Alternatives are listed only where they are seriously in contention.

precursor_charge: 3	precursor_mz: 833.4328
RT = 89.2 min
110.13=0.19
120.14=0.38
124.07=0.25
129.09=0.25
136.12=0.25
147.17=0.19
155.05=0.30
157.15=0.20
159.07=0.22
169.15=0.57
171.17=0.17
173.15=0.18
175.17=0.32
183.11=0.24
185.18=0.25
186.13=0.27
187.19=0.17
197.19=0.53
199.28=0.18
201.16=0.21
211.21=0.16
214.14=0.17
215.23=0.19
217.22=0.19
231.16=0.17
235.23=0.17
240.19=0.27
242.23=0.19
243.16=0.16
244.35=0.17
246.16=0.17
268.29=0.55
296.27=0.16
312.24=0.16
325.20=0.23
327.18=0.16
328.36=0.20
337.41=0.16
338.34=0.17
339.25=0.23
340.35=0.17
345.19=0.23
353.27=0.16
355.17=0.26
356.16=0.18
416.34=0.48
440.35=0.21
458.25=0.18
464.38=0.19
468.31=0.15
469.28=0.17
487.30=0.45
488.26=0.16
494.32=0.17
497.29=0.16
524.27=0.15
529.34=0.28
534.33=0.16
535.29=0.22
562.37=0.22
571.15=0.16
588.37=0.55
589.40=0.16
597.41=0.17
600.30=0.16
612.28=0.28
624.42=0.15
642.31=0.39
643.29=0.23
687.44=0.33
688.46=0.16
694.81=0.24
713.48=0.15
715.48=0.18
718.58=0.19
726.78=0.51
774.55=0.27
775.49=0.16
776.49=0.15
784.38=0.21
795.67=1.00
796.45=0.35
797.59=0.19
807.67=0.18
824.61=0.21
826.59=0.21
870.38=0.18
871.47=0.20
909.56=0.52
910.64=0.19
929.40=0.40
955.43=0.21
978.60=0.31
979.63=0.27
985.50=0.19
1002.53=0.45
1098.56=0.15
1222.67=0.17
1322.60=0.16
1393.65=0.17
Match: ALSEQLPGIPVAGGDDFGSVTAGLAR, probability 0.99
PTMs: none; Elemental formula: C109H176N30O37; Monoisotopic mass: 2497.2813 Da; Precursor error: -1.9 ppm; Share of listed intensity explained: 33%; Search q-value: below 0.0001; Precursor neutral mass: 2497.277 Da; Order not fixed by the main ion series: A1-L2, S3-Q5, P7-I9, P10-V11, G13-D16, F17-G18, G23-L24
Fragment ions: 175.17 y1; 246.16 y2; 416.34 y4; 487.30 y5; 588.37 y6; 687.44 y7; 774.55 y8; 978.60 y10; 1322.60 y14; 1393.65 y15; 795.67 y17++; 929.40 y20++; 985.50 y21++; 185.18 b2; 529.34 b5; 642.31 b6; 909.56 b9; 157.15 a2 or y1-H2O; 244.35 y5++ or a3; 624.42 b6-H2O or y13-H2O++; 120.14 immonium F; 488.26 y5 isotope; 589.40 y6 isotope; 688.46 y7 isotope; 775.49 y8 isotope; 910.64 b9 isotope

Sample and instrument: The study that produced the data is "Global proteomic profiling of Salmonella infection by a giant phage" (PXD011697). The sample: organism: Salmonella enterica serovar Typhimurium; material: cells; medium: M9CA medium with glucose. Digestion of the proteins employed trypsin. The peptides were measured on Orbitrap Fusion Lumos. Fragments were measured at unit resolution, so match them within 0.5 m/z.